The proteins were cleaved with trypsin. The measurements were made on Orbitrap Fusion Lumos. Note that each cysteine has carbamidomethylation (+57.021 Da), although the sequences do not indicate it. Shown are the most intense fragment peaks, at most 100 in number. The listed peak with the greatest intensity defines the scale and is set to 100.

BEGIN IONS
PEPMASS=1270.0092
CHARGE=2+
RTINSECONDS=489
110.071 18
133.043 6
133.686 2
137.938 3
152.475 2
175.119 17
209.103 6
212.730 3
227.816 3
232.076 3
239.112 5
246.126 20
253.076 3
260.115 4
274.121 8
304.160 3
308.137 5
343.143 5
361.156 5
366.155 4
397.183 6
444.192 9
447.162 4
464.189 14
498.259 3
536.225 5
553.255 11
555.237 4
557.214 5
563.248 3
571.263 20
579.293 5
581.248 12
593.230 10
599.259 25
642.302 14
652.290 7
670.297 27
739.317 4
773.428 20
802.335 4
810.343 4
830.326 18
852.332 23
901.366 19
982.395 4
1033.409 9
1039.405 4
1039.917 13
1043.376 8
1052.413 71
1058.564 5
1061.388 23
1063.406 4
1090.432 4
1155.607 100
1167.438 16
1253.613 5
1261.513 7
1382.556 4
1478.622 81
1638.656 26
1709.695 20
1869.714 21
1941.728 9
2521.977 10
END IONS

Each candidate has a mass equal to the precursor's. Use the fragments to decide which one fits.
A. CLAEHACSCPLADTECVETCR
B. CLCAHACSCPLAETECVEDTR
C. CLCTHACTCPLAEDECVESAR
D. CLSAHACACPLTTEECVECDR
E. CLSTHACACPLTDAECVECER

The peptide is CLSTHACACPLTDAECVECER (E).

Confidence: 99%
Marked peaks: 110.071 = H immonium | 133.043 = a1 | 175.119 = y1 | 209.103 = internal HA | 232.076 = internal AC | 239.112 = internal TH | 246.126 = a2 | 274.121 = b2 | 304.160 = y2 | 343.143 = b3-H2O | 361.156 = b3 | 397.183 = internal STHA | 444.192 = b4-H2O | 447.162 = y3-NH3 | 464.189 = y3 | 571.263 = a5 | 581.248 = b5-H2O | 593.230 = y4 | 599.259 = b5 | 642.302 = a6 | 652.290 = b6-H2O | 670.297 = b6 | 802.335 = a7 | 830.326 = b7 | 852.332 = y6 | 901.366 = b8 | 1039.405 = y17 2+ | 1043.376 = b9-H2O | 1052.413 = y8 | 1061.388 = b9 | 1167.438 = y9 | 1261.513 = precursor-NH3 2+ | 1478.622 = y12 | 1638.656 = y13 | 1709.695 = y14 | 1869.714 = y15